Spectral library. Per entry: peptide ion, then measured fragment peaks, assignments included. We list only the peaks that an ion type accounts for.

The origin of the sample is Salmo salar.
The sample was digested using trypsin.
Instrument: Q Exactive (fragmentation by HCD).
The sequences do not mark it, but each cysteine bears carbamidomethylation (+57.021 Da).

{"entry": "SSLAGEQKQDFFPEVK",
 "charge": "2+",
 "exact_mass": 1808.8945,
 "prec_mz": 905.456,
 "peakList": [[472.276, 100, "y4"], [246.181, 63, "y2"], [270.145, 45, "b3-18"], [147.113, 40, "y1"], [129.102, 36, "y1-18"], [326.171, 26, "int(PEV)"], [288.154, 24, "b3"], [120.081, 24, "immonium F"], [130.086, 23, "y1-17"], [619.343, 17, "y5"], [1009.497, 15, "y8"], [1137.582, 14, "y9"], [1338.630, 14, "b12"], [766.415, 14, "y6"], [228.169, 12, "y2-18"], [357.214, 10, "y3-18"], [726.363, 10, "y12^2"], [896.940, 9, "parent-17^2"], [1044.488, 9, "b10"], [175.071, 9, "b2"], [881.440, 9, "y7"], [1451.716, 8, "y12"], [101.071, 8, "immonium Q"], [341.182, 7, "b4-18"], [258.108, 7, "int(AGE)"], [1191.560, 7, "b11"], [398.202, 7, "b5-18"], [1265.653, 6, "y10"], [374.171, 6, "int(FPE)"], [1522.745, 6, "y13"], [673.308, 6, "b7"], [242.150, 6, "int(LAG)"], [896.442, 6, "parent-18^2"], [601.332, 5, "y5-18"], [992.476, 5, "y8-17"], [527.245, 5, "b6-18"], [818.411, 4, "y14^2"], [147.076, 4, "a2"]]}
Certainty: 99%

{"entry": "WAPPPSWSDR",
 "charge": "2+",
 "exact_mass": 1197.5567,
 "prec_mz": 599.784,
 "peakList": [[422.701, 100, "y7^2"], [471.227, 56, "y8^2"], [747.341, 38, "y6"], [844.394, 25, "y7"], [374.175, 22, "y6^2"], [175.119, 18, "y1"], [941.448, 17, "y8"], [230.128, 14, "a2"], [258.124, 10, "b2"], [159.091, 10, "immonium W"], [650.289, 5, "y5"], [563.254, 4, "y4"], [355.175, 2, "b3"]]}
Certainty: 99%

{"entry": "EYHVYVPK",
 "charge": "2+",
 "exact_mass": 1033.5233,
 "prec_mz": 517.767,
 "peakList": [[244.166, 100, "y2"], [110.072, 44, "immonium H"], [129.102, 44, "y1-18"], [147.113, 40, "y1"], [226.155, 38, "y2-18"], [371.717, 31, "y6^2"], [412.161, 31, "b3-18"], [511.230, 27, "b4-18"], [430.173, 26, "b3"], [136.076, 26, "immonium Y"], [674.293, 23, "b5-18"], [265.118, 22, "a2"], [130.086, 17, "y1-17"], [692.302, 17, "b5"], [499.267, 16, "int(HVYV)"], [237.134, 14, "int(HV)"], [529.240, 13, "b4"], [508.762, 12, "parent-18^2"], [400.198, 12, "int(YHV)"], [605.367, 10, "y5"], [197.128, 9, "int(VP)"], [506.294, 8, "y4"], [773.356, 8, "b6-18"], [791.369, 8, "b6"], [209.140, 7, "int(HV-28)"], [343.233, 7, "y3"], [453.248, 6, "y7^2"], [301.130, 6, "int(YH)"], [263.138, 5, "int(VY)"], [742.424, 5, "y6"], [101.108, 5, "immonium K"], [501.246, 4, "a4"], [227.140, 4, "y2-17"], [102.056, 3, "a1"], [664.312, 3, "a5"]]}
Certainty: 99%

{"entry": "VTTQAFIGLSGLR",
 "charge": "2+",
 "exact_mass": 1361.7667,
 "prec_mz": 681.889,
 "peakList": [[602.361, 100, "y6"], [862.511, 92, "y8"], [933.550, 81, "y9"], [715.445, 76, "y7"], [230.113, 48, "int(TQ)"], [173.128, 37, "a2"], [201.123, 36, "b2"], [183.113, 29, "b2-18"], [301.151, 27, "int(TQA)"], [175.119, 26, "y1"], [1162.661, 24, "y11"], [120.081, 24, "immonium F"], [432.254, 20, "y4"], [185.092, 19, "int(TT-18)"], [1061.622, 18, "y10"], [545.337, 15, "y5"], [284.160, 15, "b3-18"], [101.071, 13, "immonium Q"], [288.203, 12, "y2"], [212.103, 11, "int(TQ-18)"], [402.198, 10, "int(TTQA)"], [1044.576, 10, "y10-17"], [522.303, 10, "y10-18^2"], [283.140, 9, "int(TQA-18)"], [415.229, 9, "y4-17"], [345.226, 7, "y3"], [448.218, 7, "int(TQAF)"], [219.113, 7, "int(AF)"], [315.164, 7, "int(GLSG)"], [271.177, 6, "y2-17"], [501.263, 6, "b5"], [172.107, 6, "int(QA-28)"], [200.103, 5, "int(QA)"], [572.820, 5, "y11-18^2"], [347.169, 5, "int(QAF)"], [630.312, 5, "b6-18"], [233.164, 5, "int(FI-28)"], [203.103, 5, "int(TT)"], [261.159, 4, "int(FI)"]]}
Certainty: 99%

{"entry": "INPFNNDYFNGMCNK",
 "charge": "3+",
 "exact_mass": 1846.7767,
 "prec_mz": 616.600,
 "peakList": [[136.076, 100, "immonium Y"], [120.081, 97, "immonium F"], [588.241, 35, "int(PFNND)"], [228.134, 25, "b2"], [609.244, 23, "y5"], [723.293, 22, "y6"], [217.134, 19, "int(PF-28)"], [421.184, 19, "y3"], [129.102, 19, "y1-18"], [261.157, 14, "y2"], [359.170, 14, "int(NPF)"], [104.053, 13, "immonium M"], [706.264, 12, "y6-17"], [870.353, 10, "y7"], [262.119, 10, "int(FN)"], [245.129, 9, "int(PF)"], [211.107, 8, "b2-17"], [133.043, 8, "immonium C(cam)"], [853.333, 8, "y7-17"], [147.113, 8, "y1"], [404.158, 7, "y3-17"], [552.223, 7, "y4"], [200.139, 6, "a2"], [275.081, 6, "int(CN)"], [473.213, 6, "int(NPFN)"], [229.093, 6, "int(NN)"], [815.360, 5, "b7"], [244.129, 5, "y2-17"], [683.319, 4, "b6-17"], [344.120, 4, "int(NND)"], [303.113, 4, "int(NGM)"], [797.350, 4, "b7-18"], [130.086, 4, "y1-17"]]}
Certainty: 99%

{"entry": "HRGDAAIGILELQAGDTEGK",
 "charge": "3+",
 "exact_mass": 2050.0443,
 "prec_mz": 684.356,
 "peakList": [[389.701, 100, "b8^2"], [778.396, 80, "b8"], [215.139, 80, "int(LE-28)"], [446.243, 51, "b9^2"], [891.477, 49, "b9"], [677.310, 44, "y7"], [129.102, 43, "y1-18"], [567.306, 41, "b11^2"], [606.272, 40, "y6"], [204.134, 36, "y2"], [608.290, 33, "b6"], [243.134, 27, "int(LE)"], [502.787, 27, "b10^2"], [101.071, 26, "immonium Q"], [863.486, 26, "a9"], [434.226, 25, "y4"], [788.343, 25, "y8-17"], [147.113, 24, "y1"], [918.454, 24, "y9"], [721.369, 20, "b7"], [304.649, 19, "b6^2"], [130.086, 18, "y1-17"], [805.369, 17, "y8"], [143.118, 16, "int(IG-28)"], [1047.487, 15, "y10"], [361.190, 14, "b7^2"], [242.150, 12, "int(LQ)"], [1133.591, 12, "b11"], [787.353, 11, "y8-18"], [333.175, 11, "y3"], [110.072, 10, "immonium H"], [186.124, 9, "y2-18"], [549.253, 9, "y5"], [1160.570, 8, "y11"], [693.382, 7, "a7"], [284.198, 7, "int(IGI)"], [102.055, 7, "immonium E"], [171.113, 7, "int(IG)"], [315.166, 6, "y3-18"], [356.217, 6, "int(ILE)"], [1029.482, 6, "y10-18"], [185.129, 6, "int(AI)"], [1004.557, 5, "b10"], [200.102, 5, "int(QA)"]]}
Certainty: 99%